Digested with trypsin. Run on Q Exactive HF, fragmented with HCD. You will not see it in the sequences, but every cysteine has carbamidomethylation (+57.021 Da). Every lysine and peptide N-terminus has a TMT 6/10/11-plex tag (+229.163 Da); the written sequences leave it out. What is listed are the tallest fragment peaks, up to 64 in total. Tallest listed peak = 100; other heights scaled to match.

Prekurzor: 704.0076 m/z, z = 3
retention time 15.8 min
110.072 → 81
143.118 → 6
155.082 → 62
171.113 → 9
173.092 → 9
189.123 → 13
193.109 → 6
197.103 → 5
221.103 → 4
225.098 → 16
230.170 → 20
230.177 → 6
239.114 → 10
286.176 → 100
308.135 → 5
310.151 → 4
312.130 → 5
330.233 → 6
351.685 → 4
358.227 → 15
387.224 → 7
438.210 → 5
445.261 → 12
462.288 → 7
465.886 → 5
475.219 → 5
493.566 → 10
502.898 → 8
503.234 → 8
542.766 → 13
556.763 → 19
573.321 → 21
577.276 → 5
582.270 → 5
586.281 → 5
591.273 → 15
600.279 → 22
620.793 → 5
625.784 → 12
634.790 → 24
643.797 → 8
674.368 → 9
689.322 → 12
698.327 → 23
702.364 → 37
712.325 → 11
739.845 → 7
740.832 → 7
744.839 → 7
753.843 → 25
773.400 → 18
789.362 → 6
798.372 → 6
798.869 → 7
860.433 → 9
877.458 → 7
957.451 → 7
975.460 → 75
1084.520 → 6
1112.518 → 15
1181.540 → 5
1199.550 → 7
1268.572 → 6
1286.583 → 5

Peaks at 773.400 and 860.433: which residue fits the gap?
Spacing 87.033 -> serine (S), residue mass 87.032.

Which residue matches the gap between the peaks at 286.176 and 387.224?
They sit 101.048 apart, and that matches threonine (T) (residue mass 101.048).

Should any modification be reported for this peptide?
Yes. Present: deamidation on N7.

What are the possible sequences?
QSQEASN(deam)HSSHTAQTPGI
Confidence in the match: 0.99
Close rivals: -

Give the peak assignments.
mz,ion
110.072,immonium H
155.082,PG internal
171.113,y2-H2O
173.092,TA internal
189.123,y2
197.103,HS-CO internal
221.103,HT-H2O internal
225.098,HS internal
230.170,cleaved tag
239.114,HT internal
286.176,y3
310.151,HTA internal
312.130,HSS internal
330.233,a1
358.227,b1
387.224,y4
438.210,HTAQ internal
445.261,b2
556.763,b8 2+
573.321,b3
591.273,b9-H2O 2+
600.279,b9 2+
634.790,b10-H2O 2+
643.797,b10 2+
674.368,a4
698.327,precursor-NH3 3+
702.364,b4
712.325,b11 2+
753.843,b12-H2O 2+
773.400,b5
789.362,b13-H2O 2+
798.372,b13 2+
798.869,b13 2+ iso1
860.433,b6
957.451,b7-H2O
975.460,b7
1084.520,a8
1112.518,b8
1181.540,b9-H2O
1199.550,b9
1268.572,b10-H2O
1286.583,b10

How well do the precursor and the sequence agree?
That is an error of +4.0 ppm, since the calculated m/z is 704.0048.

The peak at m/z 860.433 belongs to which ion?
That peak, m/z 860.433, is b6: the first 6 residues (QSQEAS), charge 1+.

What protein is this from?
Large ribosomal subunit protein bL17m (MRPL17, Q9NRX2), residues 158 to 175.

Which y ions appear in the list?
y2, y3 and y4.